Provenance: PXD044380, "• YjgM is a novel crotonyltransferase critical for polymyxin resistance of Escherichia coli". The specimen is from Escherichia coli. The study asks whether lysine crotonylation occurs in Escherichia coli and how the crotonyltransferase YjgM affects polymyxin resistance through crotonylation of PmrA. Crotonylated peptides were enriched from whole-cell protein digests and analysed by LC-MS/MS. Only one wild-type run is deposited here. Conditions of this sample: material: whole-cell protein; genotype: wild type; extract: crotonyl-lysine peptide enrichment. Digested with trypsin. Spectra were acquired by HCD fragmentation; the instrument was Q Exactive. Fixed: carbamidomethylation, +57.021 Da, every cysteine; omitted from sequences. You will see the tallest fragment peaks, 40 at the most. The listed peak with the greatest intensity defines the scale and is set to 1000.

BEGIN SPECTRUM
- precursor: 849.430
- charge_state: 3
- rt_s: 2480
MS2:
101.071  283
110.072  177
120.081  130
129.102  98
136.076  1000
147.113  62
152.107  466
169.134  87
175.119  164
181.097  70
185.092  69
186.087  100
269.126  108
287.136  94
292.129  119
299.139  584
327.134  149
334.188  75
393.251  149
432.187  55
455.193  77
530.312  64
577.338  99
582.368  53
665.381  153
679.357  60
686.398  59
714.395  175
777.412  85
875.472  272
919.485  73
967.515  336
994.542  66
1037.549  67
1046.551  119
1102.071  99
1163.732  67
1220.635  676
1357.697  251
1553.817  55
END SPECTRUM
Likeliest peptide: YYQGTPSPVK[Crotonyl]HPELTDMVIFR
Reliability: 99%
Formula: C118H176N28O33S
Cleavages seen: 10 of 20
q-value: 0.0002
From protein: Isocitrate dehydrogenase [NADP] (icd, P08200)
Location: 133-153
Precursor neutral mass: 2545.268 Da
Residues the ladder does not order: G4-T5, P6-S7, P8-V9, P12-E13, L14-D16, M17-F20
What each peak is:
136.076  immonium Y
1220.635  y10
299.139  a2
967.515  y16++
101.071  immonium Q
875.472  y14++
1357.697  y11
110.072  immonium H
714.395  int(PSPVK[Crotonyl]H)
175.119  y1
665.381  y5
327.134  b2
393.251  int(PVK[Crotonyl])
120.081  immonium F
1046.551  y18++
292.129  int(YQ)
269.126  int(QGT-H2O)
186.087  int(QG)
1102.071  y19-NH3++
577.338  int(PSPVK[Crotonyl])
287.136  int(QGT)
777.412  y12++
455.193  b3
334.188  int(K[Crotonyl]H)
185.092  int(PS)
1037.549  y18-H2O++
994.542  y8
530.312  int(PVK[Crotonyl]H)
679.357  y11++
1553.817  y12